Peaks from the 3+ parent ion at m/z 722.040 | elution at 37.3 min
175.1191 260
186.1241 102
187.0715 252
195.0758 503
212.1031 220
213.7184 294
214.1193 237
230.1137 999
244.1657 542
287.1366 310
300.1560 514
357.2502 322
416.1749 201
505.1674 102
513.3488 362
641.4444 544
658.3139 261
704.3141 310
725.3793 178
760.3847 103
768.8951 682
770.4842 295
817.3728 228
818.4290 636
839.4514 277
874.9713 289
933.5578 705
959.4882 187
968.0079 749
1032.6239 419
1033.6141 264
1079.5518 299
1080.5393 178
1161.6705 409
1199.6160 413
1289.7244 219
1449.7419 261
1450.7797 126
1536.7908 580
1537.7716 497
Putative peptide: TQGEIVSC[+57.0215]QEVYEKRPLK - near certain
PTMs: carbamidomethylation on C8
Formula: C93H154N26O31S
Theoretical neutral mass: 2163.0994 Da
Explained intensity: 68%
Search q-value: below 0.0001
Protein's organism: Dreissena polymorpha
Precursor neutral mass: 2163.098 Da
Residues whose order the peaks leave open: T1-Q2, P16-K18
Ions assigned:
internal GE	187.0715
b2-H2O	212.1031
b2	230.1137
b3	287.1366
internal GEI	300.1560
y3	357.2502
b4	416.1749
internal SC[+57.0215]QE	505.1674
y4	513.3488
y5	641.4444
y11²⁺	725.3793
y12-NH3²⁺	760.3847
y12²⁺	768.8951
y6	770.4842
b14-H2O²⁺	817.3728
y13²⁺	818.4290
y14²⁺	874.9713
y7	933.5578
y16-NH3²⁺	959.4882
y16²⁺	968.0079
y8	1032.6239
y9	1161.6705
y10	1289.7244
y11	1449.7419
y12	1536.7908

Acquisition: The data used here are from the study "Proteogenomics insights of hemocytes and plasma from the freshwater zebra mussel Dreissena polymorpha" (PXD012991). Organism(s): Dreissena polymorpha. The peptides come from proteins digested with trypsin. Acquisition instrument: Q Exactive.